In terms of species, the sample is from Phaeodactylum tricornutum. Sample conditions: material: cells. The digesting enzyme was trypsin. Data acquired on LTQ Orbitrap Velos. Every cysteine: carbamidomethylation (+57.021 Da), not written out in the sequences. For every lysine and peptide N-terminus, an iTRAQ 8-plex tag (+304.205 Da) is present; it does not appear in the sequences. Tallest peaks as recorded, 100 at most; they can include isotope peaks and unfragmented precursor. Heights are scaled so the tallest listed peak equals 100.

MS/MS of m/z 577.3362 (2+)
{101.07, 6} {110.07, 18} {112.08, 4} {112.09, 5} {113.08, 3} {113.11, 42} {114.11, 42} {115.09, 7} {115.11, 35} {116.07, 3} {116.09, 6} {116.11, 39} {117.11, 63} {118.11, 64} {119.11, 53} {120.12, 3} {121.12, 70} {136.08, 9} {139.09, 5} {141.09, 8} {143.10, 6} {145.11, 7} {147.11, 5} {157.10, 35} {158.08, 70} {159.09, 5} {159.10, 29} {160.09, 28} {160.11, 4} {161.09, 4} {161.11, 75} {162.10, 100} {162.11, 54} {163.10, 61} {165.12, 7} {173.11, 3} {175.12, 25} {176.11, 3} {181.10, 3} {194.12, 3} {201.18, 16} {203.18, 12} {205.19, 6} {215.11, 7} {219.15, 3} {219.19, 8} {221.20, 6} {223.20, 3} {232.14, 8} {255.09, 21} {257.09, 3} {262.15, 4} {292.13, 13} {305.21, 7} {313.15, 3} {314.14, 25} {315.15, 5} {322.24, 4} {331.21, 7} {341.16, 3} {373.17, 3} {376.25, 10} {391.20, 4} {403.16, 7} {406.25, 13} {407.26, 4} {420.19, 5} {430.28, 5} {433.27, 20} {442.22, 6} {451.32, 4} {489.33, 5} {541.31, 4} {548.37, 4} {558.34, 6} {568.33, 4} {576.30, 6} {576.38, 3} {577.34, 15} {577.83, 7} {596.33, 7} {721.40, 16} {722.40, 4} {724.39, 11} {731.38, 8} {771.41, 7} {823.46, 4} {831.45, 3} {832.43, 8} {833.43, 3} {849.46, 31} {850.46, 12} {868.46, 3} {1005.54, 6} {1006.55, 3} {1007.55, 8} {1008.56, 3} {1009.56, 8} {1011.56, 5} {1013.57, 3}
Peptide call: QYQVVGR
Certainty: 0.99
Other possibilities: none close
Theoretical neutral mass: 1152.6558 Da; Share of listed intensity explained: 40%; Backbone bonds with an ion: 6 of 6; Source protein: 60S ribosomal protein L18a (PTTT1_LOCUS14136, A0A8J9T2G5); Species: Phaeodactylum tricornutum; Order not fixed by the main ion series: none
Assigned peaks:
mz,ion
121.12,tag reporter
118.11,tag reporter
117.11,tag reporter
119.11,tag reporter
113.11,tag reporter
114.11,tag reporter
116.11,tag reporter
115.11,tag reporter
175.12,y1
433.27,b1
721.40,y6
577.34,precursor 2+
724.39,b3
136.08,Y immonium
232.14,y2
596.33,b2
215.11,y2-NH3
577.83,precursor 2+ 13C
331.21,y3
558.34,y5
101.07,Q immonium
430.28,y4
112.09,R-NH3 immonium
541.31,y5-NH3
722.40,y6 13C
823.46,b4
568.33,precursor-H2O 2+
120.12,tag reporter